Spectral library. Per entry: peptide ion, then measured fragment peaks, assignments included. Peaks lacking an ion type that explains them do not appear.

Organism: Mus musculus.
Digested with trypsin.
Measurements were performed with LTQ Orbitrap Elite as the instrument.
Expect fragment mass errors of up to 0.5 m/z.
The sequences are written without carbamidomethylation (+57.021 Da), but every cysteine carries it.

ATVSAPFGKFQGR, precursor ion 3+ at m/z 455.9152
145.12	2.3 a2
172.99	8.3 b2
254.08	11.2 b3-H2O or y4²⁺
341.18	2.5 b4-H2O
398.61	15.2 y11³⁺
412.19	3.7 b5-H2O
420.38	2.9 y7²⁺
450.07	17.5 precursor-H2O³⁺
468.76	15.2 y8²⁺
504.70	13.2 y9²⁺
547.98	78.8 y10²⁺
597.53	100.0 y11²⁺
Estimated probability: 0.99